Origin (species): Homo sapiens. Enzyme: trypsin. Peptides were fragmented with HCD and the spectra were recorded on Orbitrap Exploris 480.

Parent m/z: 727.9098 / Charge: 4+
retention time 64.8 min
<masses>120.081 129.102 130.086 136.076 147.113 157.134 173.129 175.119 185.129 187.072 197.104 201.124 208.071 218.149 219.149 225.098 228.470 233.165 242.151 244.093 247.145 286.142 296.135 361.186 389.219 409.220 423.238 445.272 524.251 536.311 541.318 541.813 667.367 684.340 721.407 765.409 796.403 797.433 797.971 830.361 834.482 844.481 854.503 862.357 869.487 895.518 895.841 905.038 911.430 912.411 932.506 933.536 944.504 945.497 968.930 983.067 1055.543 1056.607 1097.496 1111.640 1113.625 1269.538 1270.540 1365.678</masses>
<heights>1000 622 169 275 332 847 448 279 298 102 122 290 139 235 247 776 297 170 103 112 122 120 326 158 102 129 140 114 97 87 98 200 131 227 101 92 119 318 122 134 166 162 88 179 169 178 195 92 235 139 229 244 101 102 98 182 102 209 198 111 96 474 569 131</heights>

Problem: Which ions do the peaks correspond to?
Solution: 147.113 = y1 +K, 218.149 = y2 +A, 445.272 = y4 +QV, 844.481 = y8, 1111.640 = y11 +PGL, 869.487 = y16++, 933.536 = y17++ +K, 983.067 = y18++ +V, 1056.607 = y19++ +F, 895.518 = y24+++, 225.098 = b2 +SH, 296.135 = b3 +A, 409.220 = b4 +I, 684.340 = b6 +FQ, 797.433 = b7 +I, 944.504 = b8 +F, 765.409 = b20+++, 129.102 = y1-H2O, 130.086 = y1-NH3, 201.124 = y2-NH3, 197.104 = a2, 389.219 = internal IFQ, 120.081 = immonium F

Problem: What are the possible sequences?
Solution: SHAIFQIFVKQQDRVPGLTQAVQVAK
ID confidence: near certain
Competing matches: n/a
Probably co-isolated: AIGDGEDEMLFTR, 2+, precursor 727.34. Ions: 175.119 = y1, 185.129 = b2, 242.151 = b3, 423.238 = y3, 796.403 = y6, 911.430 = y7, 1097.496 = y9, 1269.538 = y11